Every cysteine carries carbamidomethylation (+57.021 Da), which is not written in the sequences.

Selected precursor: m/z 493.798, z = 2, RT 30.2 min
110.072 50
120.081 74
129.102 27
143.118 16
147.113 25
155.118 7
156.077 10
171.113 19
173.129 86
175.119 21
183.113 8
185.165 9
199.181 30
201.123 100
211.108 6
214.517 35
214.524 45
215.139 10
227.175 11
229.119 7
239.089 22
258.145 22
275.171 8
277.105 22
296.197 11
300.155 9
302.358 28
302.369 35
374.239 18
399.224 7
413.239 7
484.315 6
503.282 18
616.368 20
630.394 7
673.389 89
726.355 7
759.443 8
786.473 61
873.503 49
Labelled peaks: 147.113 y1 +K, 275.171 y2 +Q, 374.239 y3 +V, 503.282 y4 +E, 616.368 y5 +L, 673.389 y6 +G, 786.473 y7 +L, 873.503 y8 +S, 201.123 b2 +LS, 484.315 b5 +LGL, 129.102 y1-H2O, 258.145 y2-NH3, 183.113 b2-H2O, 296.197 b3-H2O, 173.129 a2, 143.118 int. LG-CO, 171.113 int. LG, 211.108 int. EV-H2O, 229.119 int. EV, 300.155 int. GLE, 399.224 int. GLEV, 413.239 int. LGLE
Sequence: LSLGLEVQK (near certain)
PTMs: none; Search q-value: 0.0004

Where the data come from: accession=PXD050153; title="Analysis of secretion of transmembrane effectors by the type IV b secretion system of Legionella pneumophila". The biological material was derived from Legionella pneumophila. The digest was prepared with trypsin. Recorded with HCD fragmentation (instrument: Q Exactive).